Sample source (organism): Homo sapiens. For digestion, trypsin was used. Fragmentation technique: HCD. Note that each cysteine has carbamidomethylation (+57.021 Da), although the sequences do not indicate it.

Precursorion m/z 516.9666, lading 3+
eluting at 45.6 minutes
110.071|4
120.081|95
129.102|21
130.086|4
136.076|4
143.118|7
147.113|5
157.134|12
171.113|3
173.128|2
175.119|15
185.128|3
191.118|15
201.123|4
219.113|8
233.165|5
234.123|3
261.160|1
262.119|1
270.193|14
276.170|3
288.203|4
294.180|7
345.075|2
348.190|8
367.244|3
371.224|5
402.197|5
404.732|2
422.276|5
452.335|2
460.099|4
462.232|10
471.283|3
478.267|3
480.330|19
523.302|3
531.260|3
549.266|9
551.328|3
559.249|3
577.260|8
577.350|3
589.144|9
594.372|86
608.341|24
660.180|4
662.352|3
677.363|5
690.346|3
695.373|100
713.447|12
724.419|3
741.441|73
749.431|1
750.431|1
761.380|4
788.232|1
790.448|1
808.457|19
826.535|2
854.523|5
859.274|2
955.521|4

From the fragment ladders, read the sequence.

Precursor m/z 516.9666, charge 3+, neutral mass 1547.878 Da.

y ions, from the C-terminus, starting at water plus a proton (19.018):
y1 147.113: +128.095 = K
y2 294.180: +147.067 = F
y3 422.276: +128.096 = K
y 608.341: +186.065 = a gap consistent with W, or A + D, or E + G
y 695.373: +87.032 = S
y 808.457: +113.084 = L/I
y 955.521: +147.064 = F
Going from the last y ion to the whole peptide (MH+): 593.36 = a gap that this step does not resolve

b series, N-terminal end first, starting from the mass of a proton (1.007):
b2 270.193: +269.186 = a gap consistent with L/I + R
b3 367.244: +97.051 = P
b4 480.330: +113.086 = L/I
b5 594.372: +114.042 = N
b6 741.441: +147.069 = F
b7 854.523: +113.082 = L/I

What the steps support is [269.186 Da]PLNFLS[186.065 Da]KFK; they leave the rest open. L = Leu or Ile.

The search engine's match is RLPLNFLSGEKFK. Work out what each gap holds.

269.186 Da is RL, whose residues add up to 269.185.
186.065 Da is GE, whose residues add up to 186.064.
Peptide mass: 1547.882 Da (calculated).

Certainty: 0.99
Annotated peaks:
147.113  y1 +K
294.180  y2 +F
422.276  y3 +K
608.341  y5 +GE
695.373  y6 +S
348.190  y6^2
808.457  y7 +L
404.732  y7^2
955.521  y8 +F
478.267  y8^2
270.193  b2 +RL
367.244  b3 +P
480.330  b4 +L
594.372  b5 +N
741.441  b6 +F
371.224  b6^2
854.523  b7 +L
471.283  b8^2 +S
129.102  y1-18
130.086  y1-17
276.170  y2-18
677.363  y6-18
790.448  y7-18
175.119  b3-18^2
577.350  b5-17
724.419  b6-17
452.335  a4
713.447  a6
826.535  a7
173.128  internal LS-28
201.123  internal LS
233.165  internal FL-28
234.123  internal NF-28
261.160  internal FL
262.119  internal NF
402.197  internal SGEK
462.232  internal NFLS
120.081  imm(F)